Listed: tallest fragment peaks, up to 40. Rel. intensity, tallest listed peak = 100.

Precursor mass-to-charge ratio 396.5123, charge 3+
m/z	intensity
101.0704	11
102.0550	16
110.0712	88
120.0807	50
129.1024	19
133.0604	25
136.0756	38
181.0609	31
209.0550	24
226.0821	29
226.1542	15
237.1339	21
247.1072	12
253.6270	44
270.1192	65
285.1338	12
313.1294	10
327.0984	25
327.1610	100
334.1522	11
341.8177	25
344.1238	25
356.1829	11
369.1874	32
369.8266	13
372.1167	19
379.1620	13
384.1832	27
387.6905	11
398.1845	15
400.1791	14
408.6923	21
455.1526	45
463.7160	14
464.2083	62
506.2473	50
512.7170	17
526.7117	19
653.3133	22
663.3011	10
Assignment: ENQYFHVHGG 99%
PTMs: none; Theoretical neutral mass: 1186.5156 Da; Precursor error: -0.4 ppm; Backbone bonds with an ion: 6 of 9; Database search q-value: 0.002
Assigned peaks: 101.07 Q immonium, 102.06 a1, 110.07 H immonium, 120.08 F immonium, 133.06 y2, 136.08 Y immonium, 226.08 b2-H2O, 237.13 int HV, 253.63 y5++, 270.12 y3, 285.13 int FH, 327.16 y6++, 369.19 y4, 408.69 y7++, 464.21 y8-NH3++, 506.25 y5, 653.31 y6

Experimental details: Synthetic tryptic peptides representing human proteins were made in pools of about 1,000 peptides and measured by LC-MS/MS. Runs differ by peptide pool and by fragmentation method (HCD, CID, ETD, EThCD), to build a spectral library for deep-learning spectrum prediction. The sample: run type: standard; material: synthetic tryptic peptide pool. Instrument = Orbitrap Fusion ETD; fragmentation = HCD. The sample consists of synthetic peptides.